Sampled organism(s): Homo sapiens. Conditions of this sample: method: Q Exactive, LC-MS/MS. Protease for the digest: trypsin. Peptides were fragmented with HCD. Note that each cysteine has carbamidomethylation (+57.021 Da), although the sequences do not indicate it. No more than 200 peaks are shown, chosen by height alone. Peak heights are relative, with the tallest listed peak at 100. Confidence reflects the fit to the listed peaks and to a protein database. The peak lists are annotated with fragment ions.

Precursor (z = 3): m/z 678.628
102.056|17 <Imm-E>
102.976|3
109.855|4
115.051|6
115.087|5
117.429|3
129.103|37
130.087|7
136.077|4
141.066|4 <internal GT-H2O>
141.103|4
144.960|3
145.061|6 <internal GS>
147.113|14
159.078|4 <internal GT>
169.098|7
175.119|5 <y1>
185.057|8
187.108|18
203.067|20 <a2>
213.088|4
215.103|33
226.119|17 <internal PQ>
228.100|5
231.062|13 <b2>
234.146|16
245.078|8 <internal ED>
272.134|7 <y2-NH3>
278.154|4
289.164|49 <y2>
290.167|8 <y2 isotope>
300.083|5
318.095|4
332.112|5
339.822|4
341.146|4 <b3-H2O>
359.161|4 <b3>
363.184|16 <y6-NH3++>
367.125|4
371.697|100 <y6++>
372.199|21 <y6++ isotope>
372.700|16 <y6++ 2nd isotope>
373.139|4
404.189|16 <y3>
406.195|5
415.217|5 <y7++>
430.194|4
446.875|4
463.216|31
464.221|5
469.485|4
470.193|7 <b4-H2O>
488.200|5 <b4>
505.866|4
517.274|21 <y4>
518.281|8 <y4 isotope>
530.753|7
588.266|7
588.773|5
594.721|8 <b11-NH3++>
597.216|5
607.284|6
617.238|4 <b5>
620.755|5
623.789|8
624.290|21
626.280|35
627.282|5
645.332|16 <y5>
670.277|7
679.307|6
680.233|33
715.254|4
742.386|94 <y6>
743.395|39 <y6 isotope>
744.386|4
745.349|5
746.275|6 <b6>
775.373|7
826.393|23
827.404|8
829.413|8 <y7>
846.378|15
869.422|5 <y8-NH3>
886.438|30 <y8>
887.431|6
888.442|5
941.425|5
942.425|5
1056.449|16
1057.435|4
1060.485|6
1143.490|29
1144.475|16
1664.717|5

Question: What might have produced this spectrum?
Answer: DDKEEEEDGTGSPQLN[Deamidated]NR - 99%

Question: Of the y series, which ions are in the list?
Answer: y1, y2, y3, y4, y5, y6, y7 and y8.

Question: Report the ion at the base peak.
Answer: The ion observed at m/z 371.697 is y6++. It represents the last 6 residues (PQLNNR), charge 2+.

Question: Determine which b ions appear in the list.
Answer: b2, b3, b4, b5 and b6.

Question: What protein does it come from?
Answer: Beta-arrestin-1 (ARRB1, P49407), residues 401 to 418.